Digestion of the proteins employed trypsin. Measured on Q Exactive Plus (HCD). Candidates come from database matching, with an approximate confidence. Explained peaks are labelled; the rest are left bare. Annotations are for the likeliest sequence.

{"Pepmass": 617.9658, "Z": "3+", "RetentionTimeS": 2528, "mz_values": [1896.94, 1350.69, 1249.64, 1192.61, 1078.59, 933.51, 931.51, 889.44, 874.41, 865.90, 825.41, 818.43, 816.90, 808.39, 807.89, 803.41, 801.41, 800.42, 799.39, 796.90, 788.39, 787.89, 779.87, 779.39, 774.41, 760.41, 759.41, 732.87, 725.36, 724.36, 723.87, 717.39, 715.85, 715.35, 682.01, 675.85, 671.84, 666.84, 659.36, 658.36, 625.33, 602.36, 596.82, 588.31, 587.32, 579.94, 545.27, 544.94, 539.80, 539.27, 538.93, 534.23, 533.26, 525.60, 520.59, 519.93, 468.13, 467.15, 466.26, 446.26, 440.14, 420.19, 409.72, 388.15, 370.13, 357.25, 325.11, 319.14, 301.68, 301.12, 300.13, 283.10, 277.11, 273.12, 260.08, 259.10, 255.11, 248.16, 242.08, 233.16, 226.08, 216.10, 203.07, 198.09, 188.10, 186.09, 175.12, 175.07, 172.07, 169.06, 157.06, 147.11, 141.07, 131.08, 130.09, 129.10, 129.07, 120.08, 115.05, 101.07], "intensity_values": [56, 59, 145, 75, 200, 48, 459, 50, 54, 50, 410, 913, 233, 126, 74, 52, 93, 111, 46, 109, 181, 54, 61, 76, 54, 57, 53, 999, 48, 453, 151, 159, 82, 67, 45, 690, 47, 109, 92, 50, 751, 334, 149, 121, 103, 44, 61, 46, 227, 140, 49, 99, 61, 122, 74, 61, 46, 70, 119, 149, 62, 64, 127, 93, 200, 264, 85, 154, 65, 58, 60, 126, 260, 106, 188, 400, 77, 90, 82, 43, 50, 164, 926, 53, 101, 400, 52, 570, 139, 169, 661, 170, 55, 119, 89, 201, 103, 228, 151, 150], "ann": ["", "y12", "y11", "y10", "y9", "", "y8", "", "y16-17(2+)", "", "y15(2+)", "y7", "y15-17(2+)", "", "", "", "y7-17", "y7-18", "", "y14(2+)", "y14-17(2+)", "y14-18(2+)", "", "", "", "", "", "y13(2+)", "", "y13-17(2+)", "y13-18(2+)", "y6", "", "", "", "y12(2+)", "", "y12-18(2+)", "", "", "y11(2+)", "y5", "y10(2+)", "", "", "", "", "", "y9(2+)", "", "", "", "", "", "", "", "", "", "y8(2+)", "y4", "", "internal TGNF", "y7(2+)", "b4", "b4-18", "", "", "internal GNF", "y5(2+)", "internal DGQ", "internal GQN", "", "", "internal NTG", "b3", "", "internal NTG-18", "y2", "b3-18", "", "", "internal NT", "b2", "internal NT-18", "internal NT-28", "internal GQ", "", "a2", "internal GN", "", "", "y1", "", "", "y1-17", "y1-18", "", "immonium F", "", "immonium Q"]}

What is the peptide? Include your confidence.
SDGQNTGNFITDRPTTK, probability 99%

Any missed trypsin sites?
Count: 0.

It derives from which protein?
Protein SPIRAL1-like 1 (Mp_4g11160, A0AAF6B8Q2), residues 97 to 113.